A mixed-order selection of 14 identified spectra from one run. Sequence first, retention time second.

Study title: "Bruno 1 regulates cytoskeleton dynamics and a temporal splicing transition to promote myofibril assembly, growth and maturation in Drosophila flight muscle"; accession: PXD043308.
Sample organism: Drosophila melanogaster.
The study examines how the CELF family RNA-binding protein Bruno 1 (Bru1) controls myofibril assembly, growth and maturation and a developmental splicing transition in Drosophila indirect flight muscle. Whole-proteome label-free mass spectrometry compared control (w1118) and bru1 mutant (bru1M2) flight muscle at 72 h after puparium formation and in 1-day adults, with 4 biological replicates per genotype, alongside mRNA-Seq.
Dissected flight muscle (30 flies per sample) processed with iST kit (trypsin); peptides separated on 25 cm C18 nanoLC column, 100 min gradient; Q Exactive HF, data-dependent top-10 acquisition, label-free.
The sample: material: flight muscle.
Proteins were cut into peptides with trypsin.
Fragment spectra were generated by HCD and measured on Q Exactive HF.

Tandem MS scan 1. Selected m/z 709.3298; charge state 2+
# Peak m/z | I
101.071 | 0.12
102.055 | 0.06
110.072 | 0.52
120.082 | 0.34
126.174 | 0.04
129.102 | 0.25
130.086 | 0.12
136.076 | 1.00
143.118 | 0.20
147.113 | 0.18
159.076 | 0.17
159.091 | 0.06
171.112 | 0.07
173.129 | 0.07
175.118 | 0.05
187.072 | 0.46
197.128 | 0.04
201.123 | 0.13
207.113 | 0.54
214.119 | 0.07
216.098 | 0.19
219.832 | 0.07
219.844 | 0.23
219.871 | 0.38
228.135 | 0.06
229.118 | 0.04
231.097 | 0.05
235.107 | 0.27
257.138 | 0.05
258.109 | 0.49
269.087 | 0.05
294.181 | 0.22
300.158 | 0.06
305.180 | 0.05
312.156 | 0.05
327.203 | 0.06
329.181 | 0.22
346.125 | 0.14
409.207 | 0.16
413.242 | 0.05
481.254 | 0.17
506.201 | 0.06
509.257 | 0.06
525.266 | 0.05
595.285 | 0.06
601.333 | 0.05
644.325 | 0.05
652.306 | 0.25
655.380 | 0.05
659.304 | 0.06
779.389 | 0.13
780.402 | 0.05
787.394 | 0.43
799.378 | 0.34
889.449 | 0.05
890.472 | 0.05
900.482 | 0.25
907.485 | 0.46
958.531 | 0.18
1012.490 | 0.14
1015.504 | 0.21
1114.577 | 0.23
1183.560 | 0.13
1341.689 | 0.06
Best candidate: YAGNGGVFGWDFK
Est. probability: 99%
Peak assignments:
136.076: imm. Y
207.113: a2
799.378: y6
120.082: imm. F
235.107: b2
652.306: y5
129.102: y1-H2O
294.181: y2
147.113: y1
409.207: y3
1012.490: y9
1183.560: y11
130.086: y1-NH3
214.119: internal GGV
506.201: internal FGWD
159.091: imm. W
595.285: y4
Recorded at 65.3 min

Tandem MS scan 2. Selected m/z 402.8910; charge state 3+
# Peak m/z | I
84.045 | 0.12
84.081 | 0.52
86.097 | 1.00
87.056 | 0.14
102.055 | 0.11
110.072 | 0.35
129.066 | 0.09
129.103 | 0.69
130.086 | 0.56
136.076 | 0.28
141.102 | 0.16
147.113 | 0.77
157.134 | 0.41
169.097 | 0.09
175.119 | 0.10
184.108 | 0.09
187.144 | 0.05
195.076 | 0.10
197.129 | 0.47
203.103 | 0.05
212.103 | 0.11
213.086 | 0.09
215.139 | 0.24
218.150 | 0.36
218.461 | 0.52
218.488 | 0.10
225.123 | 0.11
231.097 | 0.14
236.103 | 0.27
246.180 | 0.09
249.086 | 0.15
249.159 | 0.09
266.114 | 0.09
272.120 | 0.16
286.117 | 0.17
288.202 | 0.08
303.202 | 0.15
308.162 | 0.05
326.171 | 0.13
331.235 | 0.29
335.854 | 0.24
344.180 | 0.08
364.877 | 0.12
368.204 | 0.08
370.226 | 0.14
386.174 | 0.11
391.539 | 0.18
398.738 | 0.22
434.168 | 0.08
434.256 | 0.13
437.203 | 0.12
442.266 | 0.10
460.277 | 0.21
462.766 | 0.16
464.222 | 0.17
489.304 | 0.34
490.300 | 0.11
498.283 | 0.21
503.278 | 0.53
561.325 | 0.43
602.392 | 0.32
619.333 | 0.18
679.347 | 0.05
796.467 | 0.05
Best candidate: NPAGAGHLSVGVK
Est. probability: 99%
Peak assignments:
86.097: imm. L/I
147.113: y1
129.103: y1-H2O
130.086: y1-NH3
84.081: imm. K-NH3
110.072: imm. H
489.304: y5
602.392: y6
398.738: y8++
498.283: y11++
462.766: y10++
303.202: y3
370.226: y7++
87.056: a1
434.256: y9++
364.877: y12+++
212.103: b2
195.076: b2-NH3
246.180: y2
184.108: a2
266.114: b3-NH3
796.467: y8
Recorded at 36.4 min

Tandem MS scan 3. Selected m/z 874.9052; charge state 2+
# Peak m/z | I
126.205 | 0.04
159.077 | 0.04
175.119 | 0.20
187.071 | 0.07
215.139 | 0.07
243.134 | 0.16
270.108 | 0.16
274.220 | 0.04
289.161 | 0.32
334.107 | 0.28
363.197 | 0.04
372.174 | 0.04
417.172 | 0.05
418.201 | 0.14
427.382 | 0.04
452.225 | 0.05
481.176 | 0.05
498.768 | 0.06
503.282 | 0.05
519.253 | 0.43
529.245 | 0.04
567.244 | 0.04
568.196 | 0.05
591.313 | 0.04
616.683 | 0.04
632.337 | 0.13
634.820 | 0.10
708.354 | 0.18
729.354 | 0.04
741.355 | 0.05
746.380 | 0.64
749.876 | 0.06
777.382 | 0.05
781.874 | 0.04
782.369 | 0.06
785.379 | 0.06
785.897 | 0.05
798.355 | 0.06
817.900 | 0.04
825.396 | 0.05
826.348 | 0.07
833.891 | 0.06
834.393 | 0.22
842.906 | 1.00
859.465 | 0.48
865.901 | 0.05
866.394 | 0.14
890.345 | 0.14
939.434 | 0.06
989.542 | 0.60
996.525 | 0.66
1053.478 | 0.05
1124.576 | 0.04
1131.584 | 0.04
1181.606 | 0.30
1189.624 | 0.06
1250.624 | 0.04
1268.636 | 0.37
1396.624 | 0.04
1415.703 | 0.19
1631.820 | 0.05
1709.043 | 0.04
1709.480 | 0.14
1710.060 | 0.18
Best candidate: DAM[+15.9949]FSGQHINITENR
Est. probability: 99%
Peak assignments:
842.906: prec-CH4SO++
996.525: y8
746.380: y6
859.465: y7
519.253: y4
1268.636: y11
289.161: y2
1181.606: y10
334.107: b3
175.119: y1
1415.703: y12
708.354: y12++
270.108: b3-CH4SO
418.201: y3
866.394: prec-NH3++
890.345: b8
632.337: y5
634.820: y11++
215.139: internal IT
826.348: b8-CH4SO
187.071: b2
749.876: y13-CH4SO++
498.768: y8++
939.434: b9-CH4SO
782.369: y13++ 13C
865.901: prec-H2O++
1053.478: b10-CH4SO
481.176: b4
1250.624: y11-H2O
1124.576: y9
159.077: a2
781.874: y13++
729.354: y6-NH3
Recorded at 46.0 min

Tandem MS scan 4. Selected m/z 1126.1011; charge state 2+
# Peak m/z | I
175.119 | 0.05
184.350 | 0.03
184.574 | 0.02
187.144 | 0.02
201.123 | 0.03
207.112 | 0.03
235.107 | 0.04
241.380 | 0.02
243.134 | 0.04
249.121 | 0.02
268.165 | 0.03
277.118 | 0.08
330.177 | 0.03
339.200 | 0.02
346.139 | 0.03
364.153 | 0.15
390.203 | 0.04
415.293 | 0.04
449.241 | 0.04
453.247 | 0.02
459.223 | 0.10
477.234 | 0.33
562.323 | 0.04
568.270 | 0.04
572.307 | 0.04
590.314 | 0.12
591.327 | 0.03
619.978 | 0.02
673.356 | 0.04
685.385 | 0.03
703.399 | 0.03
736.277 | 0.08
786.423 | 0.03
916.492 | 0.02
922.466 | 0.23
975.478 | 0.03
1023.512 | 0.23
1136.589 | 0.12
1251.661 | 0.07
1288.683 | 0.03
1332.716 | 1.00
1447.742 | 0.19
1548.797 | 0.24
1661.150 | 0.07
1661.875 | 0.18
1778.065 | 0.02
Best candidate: ISFEILTDPVITPSGITYER
Est. probability: 99%
Peak assignments:
1332.716: y12
477.234: b4
1548.797: y14
922.466: y8
1023.512: y9
1447.742: y13
1661.875: y15
364.153: internal SFE
590.314: b5
1136.589: y10
459.223: b4-H2O
277.118: internal FE
175.119: y1
562.323: a5
572.307: b5-H2O
235.107: internal SF
568.270: y4
449.241: a4
390.203: internal FEI
243.134: internal EI
703.399: b6
201.123: b2
685.385: b6-H2O
330.177: b3-H2O
207.112: internal SF-CO
346.139: internal SFE-H2O
249.121: internal FE-CO
Recorded at 76.2 min

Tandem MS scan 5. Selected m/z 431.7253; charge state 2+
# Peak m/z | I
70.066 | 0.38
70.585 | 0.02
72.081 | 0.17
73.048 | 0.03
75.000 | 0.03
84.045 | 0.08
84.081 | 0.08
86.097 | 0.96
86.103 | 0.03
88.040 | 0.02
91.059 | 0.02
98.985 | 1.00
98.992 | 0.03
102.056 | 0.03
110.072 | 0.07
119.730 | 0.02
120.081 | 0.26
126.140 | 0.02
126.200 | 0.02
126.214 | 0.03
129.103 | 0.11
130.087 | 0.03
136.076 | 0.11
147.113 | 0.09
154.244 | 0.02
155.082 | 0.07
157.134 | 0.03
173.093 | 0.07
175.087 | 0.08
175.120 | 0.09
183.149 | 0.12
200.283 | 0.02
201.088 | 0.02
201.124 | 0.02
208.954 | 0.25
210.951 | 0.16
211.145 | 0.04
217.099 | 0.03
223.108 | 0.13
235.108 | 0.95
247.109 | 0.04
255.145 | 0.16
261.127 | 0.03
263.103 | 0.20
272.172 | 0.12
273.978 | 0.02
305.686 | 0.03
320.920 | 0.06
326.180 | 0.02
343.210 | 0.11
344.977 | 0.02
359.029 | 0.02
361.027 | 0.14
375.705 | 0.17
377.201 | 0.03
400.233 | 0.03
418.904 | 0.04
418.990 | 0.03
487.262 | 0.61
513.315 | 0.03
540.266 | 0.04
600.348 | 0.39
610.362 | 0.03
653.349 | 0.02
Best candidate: DFISQPR
Est. probability: 98%
Peak assignments:
86.097: imm. L/I
235.108: a2
487.262: y4
600.348: y5
70.066: imm. P
120.081: imm. F
263.103: b2
255.145: y2-NH3
272.172: y2
175.120: y1
84.045: imm. Q-NH3
400.233: y3
88.040: a1
201.124: internal IS
Recorded at 40.7 min

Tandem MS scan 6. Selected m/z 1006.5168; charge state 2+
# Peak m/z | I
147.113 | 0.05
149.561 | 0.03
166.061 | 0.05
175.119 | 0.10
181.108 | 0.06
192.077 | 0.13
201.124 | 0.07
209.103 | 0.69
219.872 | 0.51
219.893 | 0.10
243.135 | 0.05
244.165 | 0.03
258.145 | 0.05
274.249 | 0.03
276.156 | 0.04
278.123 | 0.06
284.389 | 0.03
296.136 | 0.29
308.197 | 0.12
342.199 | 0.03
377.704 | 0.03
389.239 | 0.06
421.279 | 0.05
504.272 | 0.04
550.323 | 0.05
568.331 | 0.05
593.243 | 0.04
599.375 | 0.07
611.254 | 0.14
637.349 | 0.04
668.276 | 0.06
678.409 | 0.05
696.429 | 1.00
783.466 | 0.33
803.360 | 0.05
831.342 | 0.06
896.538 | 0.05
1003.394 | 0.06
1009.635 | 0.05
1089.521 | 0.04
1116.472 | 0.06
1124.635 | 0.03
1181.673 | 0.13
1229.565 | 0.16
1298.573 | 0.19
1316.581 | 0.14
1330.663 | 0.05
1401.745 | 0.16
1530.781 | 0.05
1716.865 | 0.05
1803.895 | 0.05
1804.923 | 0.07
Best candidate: AHSWEGYGDLISPPILEK
Est. probability: 90%
Peak assignments:
696.429: y6
209.103: b2
783.466: y7
296.136: b3
1298.573: b12-H2O
1401.745: y13
1229.565: b11
611.254: b5
1316.581: b12
1181.673: y11
308.197: internal PPI
201.124: internal IS
599.375: y5
389.239: y3
1003.394: b9
668.276: b6
831.342: b7
1116.472: b10
181.108: a2
278.123: b3-H2O
1803.895: y16
258.145: y2-H2O
1530.781: y14
421.279: internal PPIL
1009.635: y9
1716.865: y15
678.409: y6-H2O
896.538: y8
147.113: y1
243.135: internal LE
550.323: internal PPILE
593.243: b5-H2O
276.156: y2
342.199: internal DLI
1124.635: y10
Recorded at 65.3 min

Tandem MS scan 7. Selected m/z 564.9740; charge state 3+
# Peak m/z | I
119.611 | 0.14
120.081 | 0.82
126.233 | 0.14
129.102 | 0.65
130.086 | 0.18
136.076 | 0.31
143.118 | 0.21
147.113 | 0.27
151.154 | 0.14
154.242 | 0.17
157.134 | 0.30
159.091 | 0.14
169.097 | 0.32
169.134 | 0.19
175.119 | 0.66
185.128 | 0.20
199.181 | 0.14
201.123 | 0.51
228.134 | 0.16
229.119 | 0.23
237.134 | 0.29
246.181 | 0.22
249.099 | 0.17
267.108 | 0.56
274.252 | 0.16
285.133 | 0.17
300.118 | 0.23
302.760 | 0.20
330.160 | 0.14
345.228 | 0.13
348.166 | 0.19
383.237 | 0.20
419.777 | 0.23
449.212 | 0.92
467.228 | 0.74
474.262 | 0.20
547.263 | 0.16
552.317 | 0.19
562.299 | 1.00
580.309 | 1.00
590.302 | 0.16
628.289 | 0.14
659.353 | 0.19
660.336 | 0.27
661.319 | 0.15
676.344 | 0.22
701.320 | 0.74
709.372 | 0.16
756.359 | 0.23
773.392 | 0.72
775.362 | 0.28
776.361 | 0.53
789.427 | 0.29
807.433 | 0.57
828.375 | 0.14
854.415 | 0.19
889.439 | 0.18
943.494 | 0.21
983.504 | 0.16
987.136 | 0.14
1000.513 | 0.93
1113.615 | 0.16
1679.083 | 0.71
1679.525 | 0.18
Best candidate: HEVTILGGLNEFHVK
Est. probability: 99%
Peak assignments:
580.309: b5
562.299: b5-H2O
1000.513: y9
449.212: b4-H2O
120.081: imm. F
467.228: b4
773.392: y6
129.102: y1-H2O
807.433: b8
267.108: b2
201.123: internal VT
237.134: internal HV
789.427: b8-H2O
147.113: y1
756.359: y6-NH3
229.119: internal EV
246.181: y2
943.494: y8
383.237: y3
348.166: b3-H2O
659.353: y5
552.317: a5
130.086: y1-NH3
249.099: b2-H2O
285.133: internal FH
983.504: y9-NH3
228.134: internal LN
1113.615: y10
Recorded at 58.5 min

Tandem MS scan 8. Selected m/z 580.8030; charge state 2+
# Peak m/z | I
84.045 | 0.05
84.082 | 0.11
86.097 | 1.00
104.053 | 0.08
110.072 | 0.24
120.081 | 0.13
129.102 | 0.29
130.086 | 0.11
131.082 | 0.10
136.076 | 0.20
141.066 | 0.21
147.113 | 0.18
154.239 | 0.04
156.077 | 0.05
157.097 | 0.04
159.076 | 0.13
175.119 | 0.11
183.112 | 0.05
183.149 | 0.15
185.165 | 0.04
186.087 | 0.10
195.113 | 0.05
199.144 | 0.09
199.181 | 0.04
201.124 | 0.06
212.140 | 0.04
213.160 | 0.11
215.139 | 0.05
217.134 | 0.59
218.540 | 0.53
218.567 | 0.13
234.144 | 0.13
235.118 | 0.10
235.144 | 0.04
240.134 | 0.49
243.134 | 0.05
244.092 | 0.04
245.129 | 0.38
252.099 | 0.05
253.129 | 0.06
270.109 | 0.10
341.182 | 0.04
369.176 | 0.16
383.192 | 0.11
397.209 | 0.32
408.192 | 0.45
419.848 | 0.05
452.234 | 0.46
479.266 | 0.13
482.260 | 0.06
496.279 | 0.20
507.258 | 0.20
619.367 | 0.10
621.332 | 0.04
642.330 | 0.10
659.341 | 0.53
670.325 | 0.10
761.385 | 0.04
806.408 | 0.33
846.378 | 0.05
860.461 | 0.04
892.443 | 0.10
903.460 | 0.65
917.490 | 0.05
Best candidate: GTVPFYVYSK
Est. probability: 99%
Peak assignments:
903.460: y7
659.341: y5
240.134: b3-H2O
452.234: y7++
408.192: internal PFY
806.408: y6
397.209: y3
129.102: y1-H2O
141.066: b2-H2O
136.076: imm. Y
507.258: internal VPFY
496.279: y4
147.113: y1
120.081: imm. F
159.076: b2
234.144: y2
84.082: imm. K-NH3
130.086: y1-NH3
131.082: a2
670.325: internal PFYVY
Recorded at 53.6 min

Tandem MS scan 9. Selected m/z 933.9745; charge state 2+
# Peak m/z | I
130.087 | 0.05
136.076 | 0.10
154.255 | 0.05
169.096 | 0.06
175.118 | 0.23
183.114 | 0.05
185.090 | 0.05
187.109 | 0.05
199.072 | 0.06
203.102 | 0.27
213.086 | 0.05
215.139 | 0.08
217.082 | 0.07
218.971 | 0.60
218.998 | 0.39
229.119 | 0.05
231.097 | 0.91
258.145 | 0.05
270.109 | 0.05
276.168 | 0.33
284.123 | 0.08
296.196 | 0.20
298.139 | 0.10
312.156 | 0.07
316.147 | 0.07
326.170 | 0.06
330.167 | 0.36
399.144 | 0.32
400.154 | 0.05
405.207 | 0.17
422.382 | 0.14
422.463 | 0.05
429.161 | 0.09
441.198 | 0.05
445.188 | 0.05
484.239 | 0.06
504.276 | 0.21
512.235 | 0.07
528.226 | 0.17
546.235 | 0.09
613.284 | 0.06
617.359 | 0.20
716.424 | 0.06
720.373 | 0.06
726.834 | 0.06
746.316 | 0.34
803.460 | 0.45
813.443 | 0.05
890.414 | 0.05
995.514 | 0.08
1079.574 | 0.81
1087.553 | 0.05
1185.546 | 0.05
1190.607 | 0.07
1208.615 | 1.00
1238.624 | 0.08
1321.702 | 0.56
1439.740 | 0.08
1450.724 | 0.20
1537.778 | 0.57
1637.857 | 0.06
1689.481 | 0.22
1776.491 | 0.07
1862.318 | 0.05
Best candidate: TEVSEIEFESVIVETR
Est. probability: 99%
Peak assignments:
1208.615: y10
231.097: b2
1079.574: y9
1537.778: y13
1321.702: y11
803.460: y7
330.167: b3
276.168: y2
203.102: a2
175.118: y1
504.276: y4
617.359: y5
1450.724: y12
405.207: y3
528.226: b5-H2O
298.139: internal EVS-H2O
546.235: b5
316.147: internal EVS
1190.607: y10-H2O
217.082: internal SE
312.156: b3-H2O
716.424: y6
169.096: internal VS-H2O
199.072: internal SE-H2O
213.086: b2-H2O
229.119: internal EV
187.109: internal VS
Recorded at 67.6 min

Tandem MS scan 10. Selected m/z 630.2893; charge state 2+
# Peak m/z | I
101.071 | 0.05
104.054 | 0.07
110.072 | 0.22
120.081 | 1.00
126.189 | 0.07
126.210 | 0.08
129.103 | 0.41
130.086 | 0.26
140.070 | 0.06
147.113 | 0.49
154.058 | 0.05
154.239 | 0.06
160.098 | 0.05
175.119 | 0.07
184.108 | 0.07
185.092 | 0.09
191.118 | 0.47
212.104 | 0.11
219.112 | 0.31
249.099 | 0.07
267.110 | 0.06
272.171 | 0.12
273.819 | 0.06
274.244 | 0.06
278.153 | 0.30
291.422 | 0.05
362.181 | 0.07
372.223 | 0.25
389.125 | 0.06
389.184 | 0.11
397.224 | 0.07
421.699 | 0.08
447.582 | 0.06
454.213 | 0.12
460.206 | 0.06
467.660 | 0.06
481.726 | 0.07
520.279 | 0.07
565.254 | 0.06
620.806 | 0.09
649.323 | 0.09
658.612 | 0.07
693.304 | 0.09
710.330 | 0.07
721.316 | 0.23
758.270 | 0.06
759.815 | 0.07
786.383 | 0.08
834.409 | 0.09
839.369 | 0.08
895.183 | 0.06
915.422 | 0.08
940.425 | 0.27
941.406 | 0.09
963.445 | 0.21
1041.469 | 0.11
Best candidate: FATTEQQFC[+57.0215]K
Est. probability: 99%
Peak assignments:
120.081: imm. F
147.113: y1
191.118: a2
129.103: y1-H2O
219.112: b2
940.425: y7
130.086: y1-NH3
454.213: y3
1041.469: y8
693.304: y5-NH3
839.369: y6
710.330: y5
460.206: internal TTEQ
101.071: imm. Q
Recorded at 41.3 min

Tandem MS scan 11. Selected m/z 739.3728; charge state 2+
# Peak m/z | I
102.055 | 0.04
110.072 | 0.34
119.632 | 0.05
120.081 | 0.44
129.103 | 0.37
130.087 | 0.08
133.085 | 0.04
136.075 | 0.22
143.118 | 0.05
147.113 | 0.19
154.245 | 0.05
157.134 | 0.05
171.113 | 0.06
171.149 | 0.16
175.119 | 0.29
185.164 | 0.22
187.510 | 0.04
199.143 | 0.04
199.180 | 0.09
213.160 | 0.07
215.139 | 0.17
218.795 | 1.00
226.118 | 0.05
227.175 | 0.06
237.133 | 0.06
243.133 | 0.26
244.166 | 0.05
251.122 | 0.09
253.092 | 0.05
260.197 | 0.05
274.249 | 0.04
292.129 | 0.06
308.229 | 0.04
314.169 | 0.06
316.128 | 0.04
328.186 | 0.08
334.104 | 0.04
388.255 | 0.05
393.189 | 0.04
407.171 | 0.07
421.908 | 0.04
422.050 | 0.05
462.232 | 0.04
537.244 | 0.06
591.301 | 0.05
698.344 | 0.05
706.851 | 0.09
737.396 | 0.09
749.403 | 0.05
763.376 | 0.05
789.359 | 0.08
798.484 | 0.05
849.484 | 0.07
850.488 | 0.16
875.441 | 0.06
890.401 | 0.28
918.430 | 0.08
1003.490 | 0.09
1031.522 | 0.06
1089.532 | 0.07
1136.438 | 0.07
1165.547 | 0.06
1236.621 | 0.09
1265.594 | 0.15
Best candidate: LVDFLTNFHTDR
Est. probability: 99%
Peak assignments:
120.081: imm. F
110.072: imm. H
175.119: y1
890.401: y7
185.164: a2
1265.594: y10
1003.490: y8
789.359: y6
328.186: b3
213.160: b2
Recorded at 61.4 min

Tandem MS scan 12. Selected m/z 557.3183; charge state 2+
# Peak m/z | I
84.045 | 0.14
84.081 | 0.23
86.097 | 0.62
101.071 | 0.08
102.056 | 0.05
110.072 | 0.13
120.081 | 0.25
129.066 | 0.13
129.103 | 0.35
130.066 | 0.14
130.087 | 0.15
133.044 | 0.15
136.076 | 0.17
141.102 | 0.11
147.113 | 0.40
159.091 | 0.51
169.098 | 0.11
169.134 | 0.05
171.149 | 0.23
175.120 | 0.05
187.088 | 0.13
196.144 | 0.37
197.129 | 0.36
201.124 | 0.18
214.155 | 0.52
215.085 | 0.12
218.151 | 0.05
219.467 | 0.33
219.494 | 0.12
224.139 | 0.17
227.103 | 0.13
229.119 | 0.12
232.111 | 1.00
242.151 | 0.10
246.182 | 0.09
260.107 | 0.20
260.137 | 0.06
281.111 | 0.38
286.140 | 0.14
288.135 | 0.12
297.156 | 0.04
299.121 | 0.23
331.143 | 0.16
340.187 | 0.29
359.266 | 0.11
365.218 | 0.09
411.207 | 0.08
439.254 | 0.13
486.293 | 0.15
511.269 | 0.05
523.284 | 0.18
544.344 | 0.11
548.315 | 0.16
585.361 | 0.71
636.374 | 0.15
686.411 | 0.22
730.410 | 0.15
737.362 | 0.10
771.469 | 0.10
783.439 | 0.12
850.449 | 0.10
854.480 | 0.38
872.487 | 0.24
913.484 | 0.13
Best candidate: QIWTPELVK
Est. probability: 99%
Peak assignments:
585.361: y5
86.097: imm. L/I
214.155: a2
159.091: imm. W
147.113: y1
854.480: y7-H2O
129.103: y1-H2O
340.187: internal PEL
872.487: y7
84.081: imm. K-NH3
686.411: y6
224.139: b2-H2O
548.315: prec-H2O++
130.087: y1-NH3
84.045: imm. E-H2O
439.254: internal PELV
359.266: y3
242.151: b2
737.362: b6-H2O
850.449: b7-H2O
246.182: y2
101.071: a1
411.207: b3-NH3
102.056: imm. E
511.269: b4-H2O
Recorded at 57.5 min

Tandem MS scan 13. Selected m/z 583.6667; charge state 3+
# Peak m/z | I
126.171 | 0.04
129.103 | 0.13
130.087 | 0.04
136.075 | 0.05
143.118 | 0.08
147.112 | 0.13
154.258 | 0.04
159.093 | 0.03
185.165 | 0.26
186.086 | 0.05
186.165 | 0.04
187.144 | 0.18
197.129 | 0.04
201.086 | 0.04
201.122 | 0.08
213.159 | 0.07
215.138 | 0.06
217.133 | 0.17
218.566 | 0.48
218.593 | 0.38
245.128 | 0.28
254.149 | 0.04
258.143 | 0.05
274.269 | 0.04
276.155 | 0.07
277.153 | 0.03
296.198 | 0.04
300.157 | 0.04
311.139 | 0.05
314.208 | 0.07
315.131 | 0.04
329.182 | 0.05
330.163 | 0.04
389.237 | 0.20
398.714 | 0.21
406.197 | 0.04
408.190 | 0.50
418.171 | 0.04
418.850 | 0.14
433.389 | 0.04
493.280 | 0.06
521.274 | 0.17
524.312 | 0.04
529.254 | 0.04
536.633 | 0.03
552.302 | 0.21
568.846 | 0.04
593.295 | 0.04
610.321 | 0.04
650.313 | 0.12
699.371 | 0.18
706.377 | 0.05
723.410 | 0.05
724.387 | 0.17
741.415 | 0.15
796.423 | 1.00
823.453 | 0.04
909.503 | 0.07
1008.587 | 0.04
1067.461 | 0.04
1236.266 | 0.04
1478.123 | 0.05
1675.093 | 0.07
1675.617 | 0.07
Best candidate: LVTLNAEVIPFYLEK
Est. probability: 99%
Peak assignments:
796.423: y6
408.190: internal PFY
245.128: internal PF
185.165: a2
398.714: y6++
552.302: y4
389.237: y3
187.144: internal TL-CO
699.371: y5
217.133: internal PF-CO
724.387: b7-NH3
521.274: internal IPFY
741.415: b7
129.103: y1-H2O
147.112: y1
650.313: internal PFYLE
201.122: internal VT
276.155: y2
909.503: y7
314.208: b3
213.159: b2
215.138: internal TL
186.086: internal NA
723.410: b7-H2O
311.139: internal FY
136.075: imm. Y
329.182: internal TLN
258.143: y2-H2O
1008.587: y8
130.087: y1-NH3
315.131: internal NAE
201.086: internal AE
823.453: b8-NH3
524.312: b5-NH3
300.157: internal AEV
197.129: internal TL-H2O
296.198: b3-H2O
406.197: internal YLE
277.153: internal YL
Recorded at 74.2 min

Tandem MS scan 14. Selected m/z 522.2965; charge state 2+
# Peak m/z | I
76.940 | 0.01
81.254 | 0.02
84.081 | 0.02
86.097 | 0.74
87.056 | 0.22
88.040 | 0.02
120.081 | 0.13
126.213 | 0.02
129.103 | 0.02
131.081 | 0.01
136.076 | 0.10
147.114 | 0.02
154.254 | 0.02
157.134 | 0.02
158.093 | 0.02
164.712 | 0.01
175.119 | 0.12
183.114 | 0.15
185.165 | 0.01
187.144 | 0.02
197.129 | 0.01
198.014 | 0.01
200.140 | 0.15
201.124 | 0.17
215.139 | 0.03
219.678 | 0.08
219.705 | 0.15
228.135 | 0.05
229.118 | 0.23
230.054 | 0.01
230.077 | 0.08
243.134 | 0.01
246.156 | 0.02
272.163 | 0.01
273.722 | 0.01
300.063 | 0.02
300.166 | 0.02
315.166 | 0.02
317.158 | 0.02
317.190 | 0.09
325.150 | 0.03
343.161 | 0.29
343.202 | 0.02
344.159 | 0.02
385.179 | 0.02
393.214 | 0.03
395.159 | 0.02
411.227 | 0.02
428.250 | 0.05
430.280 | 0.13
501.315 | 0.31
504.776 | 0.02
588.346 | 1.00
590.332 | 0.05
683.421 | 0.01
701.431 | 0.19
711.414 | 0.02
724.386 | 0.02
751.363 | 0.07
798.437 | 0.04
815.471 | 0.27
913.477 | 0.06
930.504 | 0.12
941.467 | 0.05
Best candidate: LDNLSALAAR
Est. probability: 99%
Peak assignments:
588.346: y6
86.097: imm. L/I
501.315: y5
343.161: b3
815.471: y8
229.118: b2
87.056: imm. N
701.431: y7
201.124: a2
200.140: internal NL-CO
430.280: y4
175.119: y1
930.504: y9
317.190: y3
230.077: internal DN
913.477: y9-NH3
228.135: internal NL
798.437: b8
325.150: b3-H2O
300.166: y3-NH3
315.166: a3
88.040: imm. D
246.156: y2
158.093: y1-NH3
683.421: y7-H2O
Recorded at 49.2 min